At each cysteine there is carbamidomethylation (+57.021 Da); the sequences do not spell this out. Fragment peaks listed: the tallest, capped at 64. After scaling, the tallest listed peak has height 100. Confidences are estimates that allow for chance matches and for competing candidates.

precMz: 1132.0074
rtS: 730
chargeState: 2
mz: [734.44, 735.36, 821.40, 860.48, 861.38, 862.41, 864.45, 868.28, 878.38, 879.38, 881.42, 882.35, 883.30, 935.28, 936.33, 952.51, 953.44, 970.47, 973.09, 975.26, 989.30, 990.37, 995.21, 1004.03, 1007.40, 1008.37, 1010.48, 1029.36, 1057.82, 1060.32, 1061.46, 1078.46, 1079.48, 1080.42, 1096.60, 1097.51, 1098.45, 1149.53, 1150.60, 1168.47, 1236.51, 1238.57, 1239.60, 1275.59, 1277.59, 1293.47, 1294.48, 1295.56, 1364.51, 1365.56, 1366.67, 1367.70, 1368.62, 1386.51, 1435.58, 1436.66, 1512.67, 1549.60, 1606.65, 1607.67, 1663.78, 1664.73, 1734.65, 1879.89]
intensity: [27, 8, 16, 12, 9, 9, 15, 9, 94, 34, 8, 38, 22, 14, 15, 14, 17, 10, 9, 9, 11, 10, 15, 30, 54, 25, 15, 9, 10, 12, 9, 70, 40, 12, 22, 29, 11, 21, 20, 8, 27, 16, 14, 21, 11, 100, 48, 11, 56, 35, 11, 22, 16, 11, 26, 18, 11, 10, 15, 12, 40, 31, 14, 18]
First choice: QQQGSAGGNAAGSAAEGSGSGNASNK, probability 90%
Modifications: none | Monoisotopic mass: 2261.9857 Da | Intensity explained: 74% | Neutral mass: 2262.000 Da
Fragment annotation: y8 = 734.44, y9 = 821.40, y10 = 878.38, y11 = 1007.40, y12 = 1078.46, y13 = 1149.53, y14 = 1236.51, y15 = 1293.47, y16 = 1364.51, y17 = 1435.58, y18 = 1549.60, y19 = 1606.65, y20 = 1663.78, y21 = 1734.65, y24++ = 1004.03, b11 = 970.47, b10-H2O = 881.42, b10-NH3 = 882.35, b11-NH3 = 953.44, b12-NH3 = 1010.48, b13-NH3 = 1097.51, b14-NH3 = 1168.47, b15-H2O = 1238.57, b18-NH3 = 1512.67, y8 iso1 = 735.36, y10 iso1 = 879.38, b10-NH3 iso1 = 883.30, y11 iso1 = 1008.37, y12 iso1 = 1079.48, b13-NH3 iso1 = 1098.45, b15-H2O iso1 = 1239.60, y15 iso1 = 1294.48, y16 iso1 = 1365.56, y17 iso1 = 1436.66, y19 iso1 = 1607.67, y20 iso1 = 1664.73

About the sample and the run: The sample is from Drosophila melanogaster. The study asks how the EGFR pathway regulates Hedgehog signalling and cytoneme behaviour in Drosophila epithelia, with a focus on the Hh co-receptor Ihog. To find Ihog-binding proteins, larvae expressing Ihog-RFP or RFP alone were lysed, the tagged proteins were pulled down with RFP-Trap beads, and the co-precipitated proteins were identified by LC-MS/MS. Experimental condition: material: whole larvae; genotype: act-Gal4, Gal80ts > UAS-Ihog-RFP; treatment: RFP-Trap pull-down of Ihog-RFP; time: 18 h transgene expression; extract: RFP-Trap immunoprecipitate. Proteolysis was carried out with trypsin. Recorded with CID fragmentation (instrument: LTQ Orbitrap Velos). Low-resolution MS/MS; allow 0.5 m/z on fragment masses.